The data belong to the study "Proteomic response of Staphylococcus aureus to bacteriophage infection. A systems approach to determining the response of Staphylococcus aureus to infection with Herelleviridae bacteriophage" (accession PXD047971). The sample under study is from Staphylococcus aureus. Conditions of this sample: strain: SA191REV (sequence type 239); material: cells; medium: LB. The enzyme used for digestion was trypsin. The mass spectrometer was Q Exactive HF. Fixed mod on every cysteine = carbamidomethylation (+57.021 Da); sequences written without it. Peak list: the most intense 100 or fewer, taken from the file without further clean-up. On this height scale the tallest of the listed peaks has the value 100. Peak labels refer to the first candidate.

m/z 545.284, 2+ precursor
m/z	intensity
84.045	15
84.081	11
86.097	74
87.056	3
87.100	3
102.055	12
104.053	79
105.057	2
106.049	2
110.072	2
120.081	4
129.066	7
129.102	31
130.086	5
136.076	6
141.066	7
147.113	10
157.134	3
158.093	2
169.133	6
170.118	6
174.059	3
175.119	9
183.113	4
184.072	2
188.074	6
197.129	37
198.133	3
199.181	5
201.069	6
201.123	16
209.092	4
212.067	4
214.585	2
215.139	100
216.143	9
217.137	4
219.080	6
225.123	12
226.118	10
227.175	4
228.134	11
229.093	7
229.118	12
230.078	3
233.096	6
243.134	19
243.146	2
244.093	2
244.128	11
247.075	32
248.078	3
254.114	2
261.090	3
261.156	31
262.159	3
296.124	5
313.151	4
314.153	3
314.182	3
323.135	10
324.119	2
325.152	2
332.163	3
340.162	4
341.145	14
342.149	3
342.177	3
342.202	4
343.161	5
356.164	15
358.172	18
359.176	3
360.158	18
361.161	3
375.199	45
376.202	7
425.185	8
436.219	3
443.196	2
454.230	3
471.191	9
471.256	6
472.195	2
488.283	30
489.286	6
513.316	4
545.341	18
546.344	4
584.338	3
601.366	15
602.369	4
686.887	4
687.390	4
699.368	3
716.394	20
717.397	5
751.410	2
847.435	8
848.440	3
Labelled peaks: 147.113 [y1], 261.156 [y2], 375.199 [y3], 488.283 [y4], 601.366 [y5], 716.394 [y6], 847.435 [y7], 243.134 [b2], 129.102 [y1-H2O], 130.086 [y1-NH3], 243.146 [y2-H2O], 244.128 [y2-NH3], 358.172 [y3-NH3], 471.256 [y4-NH3], 584.338 [y5-NH3], 699.368 [y6-NH3], 225.123 [b2-H2O], 356.164 [b3-H2O], 471.191 [b4-H2O], 102.055 [a1], 215.139 [a2], 199.181 [II-CO internal], 201.123 [DI-CO internal], 219.080 [MD-CO internal], 227.175 [II internal], 228.134 [IN internal], 229.093 [NN internal], 229.118 [DI internal], 247.075 [MD internal], 342.177 [INN internal], 342.202 [DII internal], 360.158 [LMD internal], 84.045 [imm E-H2O], 84.081 [imm K-NH3], 86.097 [imm L/I], 87.056 [imm N], 104.053 [imm M], 87.100 [imm L/I+i], 105.057 [imm M+i], 216.143 [a2+i], 248.078 [MD internal+i], 262.159 [y2+i], 359.176 [y3-NH3+i], 361.161 [LMD internal+i], 376.202 [y3+i], 472.195 [b4-H2O+i], 489.286 [y4+i], 602.369 [y5+i], 717.397 [y6+i], 848.440 [y7+i]
Sequence: ELMDIINNK
Posterior probability: 99%
Theoretical neutral mass: 1088.5536 Da
Backbone bonds with an ion: 7 of 8
Precursor neutral mass: 1088.553 Da
Residues the ladder does not order: E1-L2